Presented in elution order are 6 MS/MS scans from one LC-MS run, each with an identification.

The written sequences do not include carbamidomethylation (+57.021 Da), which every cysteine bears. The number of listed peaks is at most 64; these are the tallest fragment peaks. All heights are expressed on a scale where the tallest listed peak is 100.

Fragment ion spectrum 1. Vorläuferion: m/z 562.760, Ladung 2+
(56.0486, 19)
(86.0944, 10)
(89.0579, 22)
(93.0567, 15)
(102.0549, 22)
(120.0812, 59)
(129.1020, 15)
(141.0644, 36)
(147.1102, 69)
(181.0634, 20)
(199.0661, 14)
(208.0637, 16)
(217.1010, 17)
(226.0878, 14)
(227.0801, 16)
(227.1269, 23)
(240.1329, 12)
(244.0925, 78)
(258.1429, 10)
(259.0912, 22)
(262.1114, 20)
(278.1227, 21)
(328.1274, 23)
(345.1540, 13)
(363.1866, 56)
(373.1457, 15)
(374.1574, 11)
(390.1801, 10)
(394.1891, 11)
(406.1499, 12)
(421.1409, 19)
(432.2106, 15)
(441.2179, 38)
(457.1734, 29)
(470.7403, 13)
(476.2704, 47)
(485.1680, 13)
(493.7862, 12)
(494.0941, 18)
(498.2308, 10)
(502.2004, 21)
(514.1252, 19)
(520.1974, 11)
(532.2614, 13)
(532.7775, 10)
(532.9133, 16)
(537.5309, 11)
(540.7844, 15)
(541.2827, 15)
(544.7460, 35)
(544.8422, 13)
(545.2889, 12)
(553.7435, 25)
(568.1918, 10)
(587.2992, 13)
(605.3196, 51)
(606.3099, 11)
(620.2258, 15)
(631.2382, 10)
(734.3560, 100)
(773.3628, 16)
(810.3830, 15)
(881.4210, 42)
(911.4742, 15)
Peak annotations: L/I immonium (86.09) | a1 (102.05) | F immonium (120.08) | y1-H2O (129.10) | y1 (147.11) | b2 (244.09) | y2-H2O (258.14) | internal EE (259.09) | y3 (363.19) | b3-H2O (373.15) | y7-H2O(2+) (432.21) | y7(2+) (441.22) | y4 (476.27) | y8(2+) (498.23) | b4-H2O (502.20) | b4 (520.20) | precursor-H2O(2+) (553.74) | y5-H2O (587.30) | y5 (605.32) | b5-H2O (631.24) | y6 (734.36) | y7 (881.42)
Call: ENFEELSEK 99%
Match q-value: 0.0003

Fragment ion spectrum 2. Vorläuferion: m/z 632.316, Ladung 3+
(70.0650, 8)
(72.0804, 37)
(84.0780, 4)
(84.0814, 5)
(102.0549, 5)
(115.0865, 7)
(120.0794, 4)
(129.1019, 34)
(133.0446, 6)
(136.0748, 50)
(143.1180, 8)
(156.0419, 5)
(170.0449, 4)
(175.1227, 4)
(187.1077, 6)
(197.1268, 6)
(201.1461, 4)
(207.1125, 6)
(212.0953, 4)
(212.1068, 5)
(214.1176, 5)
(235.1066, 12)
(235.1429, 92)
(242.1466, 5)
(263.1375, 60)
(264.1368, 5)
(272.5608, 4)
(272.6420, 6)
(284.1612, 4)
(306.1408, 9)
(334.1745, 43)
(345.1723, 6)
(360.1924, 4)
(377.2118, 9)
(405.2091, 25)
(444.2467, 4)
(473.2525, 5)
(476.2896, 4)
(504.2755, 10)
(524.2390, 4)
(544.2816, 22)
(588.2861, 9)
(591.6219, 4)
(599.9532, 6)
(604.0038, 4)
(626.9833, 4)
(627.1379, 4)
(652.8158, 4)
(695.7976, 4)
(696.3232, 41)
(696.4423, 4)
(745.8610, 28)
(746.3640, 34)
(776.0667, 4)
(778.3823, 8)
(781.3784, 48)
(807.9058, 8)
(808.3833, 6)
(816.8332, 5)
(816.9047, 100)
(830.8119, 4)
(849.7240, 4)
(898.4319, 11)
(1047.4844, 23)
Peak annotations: P immonium (70.07) | V immonium (72.08) | K-NH3 immonium (84.08) | E immonium (102.05) | F immonium (120.08) | Y immonium (136.07) | internal VS (187.11) | internal YA-CO (207.11) | internal YA (235.11) | a2 (235.14) | internal AAV (242.15) | b2 (263.14) | y5-NH3(2+) (264.14) | y5(2+) (272.64) | internal YAA (306.14) | b3 (334.17) | internal SEK (345.17) | b4 (405.21) | b9(2+) (473.25) | b5 (504.28) | y10(2+) (524.24) | y5 (544.28) | y11(2+) (588.29) | y12(2+) (652.82) | y13(2+) (696.32) | y14(2+) (745.86) | y14(2+)+i (746.36) | y7 (778.38) | y15(2+) (781.38) | y16-H2O(2+) (807.91) | b16-H2O(2+) (808.38) | y16(2+) (816.90) | y17(2+) (898.43) | y10 (1047.48)
Call: VYAAVSEKPGDSFPNASR 99%
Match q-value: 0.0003; Protein: Elongation factor 1-beta 1 (L484_022530, W9R533)

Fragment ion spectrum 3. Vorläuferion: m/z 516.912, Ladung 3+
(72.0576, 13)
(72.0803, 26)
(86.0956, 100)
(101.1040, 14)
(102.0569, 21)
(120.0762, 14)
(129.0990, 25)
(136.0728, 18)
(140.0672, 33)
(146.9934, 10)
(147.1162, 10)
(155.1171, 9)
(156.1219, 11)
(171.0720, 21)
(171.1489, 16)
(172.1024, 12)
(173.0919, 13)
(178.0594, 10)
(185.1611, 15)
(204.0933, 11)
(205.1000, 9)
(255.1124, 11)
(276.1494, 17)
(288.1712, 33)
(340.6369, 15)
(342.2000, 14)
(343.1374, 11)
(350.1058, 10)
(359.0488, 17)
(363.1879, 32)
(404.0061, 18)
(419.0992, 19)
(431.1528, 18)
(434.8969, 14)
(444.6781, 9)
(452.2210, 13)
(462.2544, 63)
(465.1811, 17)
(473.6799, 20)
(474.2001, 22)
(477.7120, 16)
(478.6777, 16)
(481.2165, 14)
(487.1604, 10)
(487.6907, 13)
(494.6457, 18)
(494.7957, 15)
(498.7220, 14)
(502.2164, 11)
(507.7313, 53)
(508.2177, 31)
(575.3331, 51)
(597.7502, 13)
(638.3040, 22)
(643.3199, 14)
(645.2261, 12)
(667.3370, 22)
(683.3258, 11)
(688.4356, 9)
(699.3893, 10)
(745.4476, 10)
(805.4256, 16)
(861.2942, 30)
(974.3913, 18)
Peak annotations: V immonium (72.08) | L/I immonium (86.10) | Y immonium (136.07) | y3-H2O(2+) (173.09) | y5(2+) (288.17) | y3 (363.19) | b8(2+) (431.15) | y4 (462.25) | b9(2+) (487.69) | y5 (575.33) | y11(2+) (638.30) | y6 (688.44) | y7 (745.45) | b8 (861.29) | b9 (974.39)
Call: SEGHDDYGLLVSEK 90%
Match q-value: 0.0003; Protein: Calnexin homolog (L484_004691, W9S9M2)

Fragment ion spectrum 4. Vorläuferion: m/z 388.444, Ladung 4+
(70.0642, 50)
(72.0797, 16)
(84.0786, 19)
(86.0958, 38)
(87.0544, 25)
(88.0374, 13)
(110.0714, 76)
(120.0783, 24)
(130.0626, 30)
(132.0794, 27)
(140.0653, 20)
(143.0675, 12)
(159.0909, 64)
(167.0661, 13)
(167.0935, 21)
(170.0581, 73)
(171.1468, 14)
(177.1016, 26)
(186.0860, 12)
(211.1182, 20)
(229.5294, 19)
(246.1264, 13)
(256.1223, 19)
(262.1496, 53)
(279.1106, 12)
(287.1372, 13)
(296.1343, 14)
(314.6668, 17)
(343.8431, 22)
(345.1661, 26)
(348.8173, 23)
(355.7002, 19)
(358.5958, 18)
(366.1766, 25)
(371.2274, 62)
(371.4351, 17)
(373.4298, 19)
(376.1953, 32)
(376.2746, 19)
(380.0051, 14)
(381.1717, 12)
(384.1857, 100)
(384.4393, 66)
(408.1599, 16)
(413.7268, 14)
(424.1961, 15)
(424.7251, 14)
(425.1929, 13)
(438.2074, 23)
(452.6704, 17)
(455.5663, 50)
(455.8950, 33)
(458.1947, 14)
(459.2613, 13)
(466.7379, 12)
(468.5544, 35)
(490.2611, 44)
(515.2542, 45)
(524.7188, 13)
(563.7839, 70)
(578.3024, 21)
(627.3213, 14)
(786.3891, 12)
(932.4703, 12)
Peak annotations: P immonium (70.06) | L/I immonium (86.10) | H immonium (110.07) | F immonium (120.08) | W immonium (159.09) | y2 (262.15) | internal SAH (296.13) | y9(3+) (343.84) | internal HLD (366.18) | y10(3+) (376.20) | precursor-NH3(4+) (384.19) | precursor-NH3(4+)+i (384.44) | b3 (425.19) | y12(3+) (455.57) | y8(2+) (466.74) | y4 (490.26) | y9(2+) (515.25) | y10(2+) (563.78) | y5 (627.32) | y8 (932.47)
Call: WTHPPFSAHLDSR 99%
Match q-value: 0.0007; Protein: Peptidase M20 dimerisation domain-containing protein (L484_002939, W9R3V0)

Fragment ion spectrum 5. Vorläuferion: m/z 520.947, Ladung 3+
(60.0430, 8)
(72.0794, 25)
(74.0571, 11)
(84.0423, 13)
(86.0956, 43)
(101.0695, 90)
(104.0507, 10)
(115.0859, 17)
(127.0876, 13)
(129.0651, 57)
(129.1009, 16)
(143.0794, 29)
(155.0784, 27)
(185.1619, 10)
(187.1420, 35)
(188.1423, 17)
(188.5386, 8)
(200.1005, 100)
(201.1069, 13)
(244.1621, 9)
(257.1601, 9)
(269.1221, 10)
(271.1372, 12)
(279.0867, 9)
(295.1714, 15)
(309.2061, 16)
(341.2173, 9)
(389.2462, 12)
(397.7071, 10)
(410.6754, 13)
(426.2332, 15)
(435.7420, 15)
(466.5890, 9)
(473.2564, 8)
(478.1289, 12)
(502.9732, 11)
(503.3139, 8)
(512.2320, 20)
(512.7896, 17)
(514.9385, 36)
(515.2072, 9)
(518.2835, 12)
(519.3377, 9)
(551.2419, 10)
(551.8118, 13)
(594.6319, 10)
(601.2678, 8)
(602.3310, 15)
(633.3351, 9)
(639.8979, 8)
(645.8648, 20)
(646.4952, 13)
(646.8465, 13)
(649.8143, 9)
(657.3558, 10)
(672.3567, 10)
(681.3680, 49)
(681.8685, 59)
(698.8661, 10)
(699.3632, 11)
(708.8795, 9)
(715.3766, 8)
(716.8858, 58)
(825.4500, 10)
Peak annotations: S immonium (60.04) | V immonium (72.08) | L/I immonium (86.10) | a2 (101.07) | internal AA-CO (115.09) | b2 (129.07) | internal AA (143.08) | b3 (200.10) | b4 (271.14) | y3 (389.25) | precursor-H2O(3+) (514.94) | y4 (518.28) | y9(2+) (551.81) | y10(2+) (602.33) | y12-H2O(2+) (672.36) | y12(2+) (681.37) | y12(2+)+i (681.87) | y13(2+) (716.89)
Call: GAAASTIDEVKETIR 99%
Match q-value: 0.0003; Protein: Succinate--CoA ligase [ADP-forming] subunit beta, mitochondrial (L484_005931, W9R0G6)

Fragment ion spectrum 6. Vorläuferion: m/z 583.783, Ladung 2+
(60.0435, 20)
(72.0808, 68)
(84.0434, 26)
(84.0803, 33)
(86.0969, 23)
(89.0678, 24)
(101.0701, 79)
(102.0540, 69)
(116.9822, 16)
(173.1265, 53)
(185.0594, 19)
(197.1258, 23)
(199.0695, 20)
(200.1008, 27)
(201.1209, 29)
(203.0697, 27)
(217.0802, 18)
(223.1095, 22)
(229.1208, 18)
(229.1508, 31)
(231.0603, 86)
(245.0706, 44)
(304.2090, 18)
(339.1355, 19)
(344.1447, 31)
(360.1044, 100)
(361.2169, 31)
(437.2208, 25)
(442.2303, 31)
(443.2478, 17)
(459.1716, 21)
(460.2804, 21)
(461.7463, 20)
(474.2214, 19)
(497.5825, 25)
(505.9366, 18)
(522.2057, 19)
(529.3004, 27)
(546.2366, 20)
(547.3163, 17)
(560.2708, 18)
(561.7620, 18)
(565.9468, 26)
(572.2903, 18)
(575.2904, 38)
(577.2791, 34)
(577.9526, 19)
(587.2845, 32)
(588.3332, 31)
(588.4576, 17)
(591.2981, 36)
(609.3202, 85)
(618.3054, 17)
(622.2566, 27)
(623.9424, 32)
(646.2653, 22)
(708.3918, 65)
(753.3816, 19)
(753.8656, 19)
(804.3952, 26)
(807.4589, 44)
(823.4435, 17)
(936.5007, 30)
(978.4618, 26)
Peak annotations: V immonium (72.08) | E-H2O immonium (84.04) | K-NH3 immonium (84.08) | E immonium (102.05) | b2 (231.06) | internal DEV (344.14) | b3 (360.10) | b4 (459.17) | y5 (609.32) | y6 (708.39) | y7 (807.46) | y8 (936.50)
Call: DDEVVDFVTK 90%
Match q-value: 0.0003; Protein: Inosine-5'-monophosphate dehydrogenase (L484_019247, W9RD41)

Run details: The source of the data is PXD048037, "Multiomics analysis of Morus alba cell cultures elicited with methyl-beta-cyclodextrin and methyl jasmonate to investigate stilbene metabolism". Biological source: Morus alba. Morus alba cell suspension cultures were elicited with methyl-beta-cyclodextrin plus methyl jasmonate to study stilbene biosynthesis. Elicited and control cultures were sampled over a time course, and label-free proteomics was run at 24, 48 and 72 hours alongside RNA-seq used to reannotate the genome. Experimental condition: material: suspension culture cells; extract: total protein, phenol extraction, tryptic digest. Digested with trypsin. Tandem mass spectra were obtained on 6550 iFunnel Q-TOF LC/MS by means of CID fragmentation.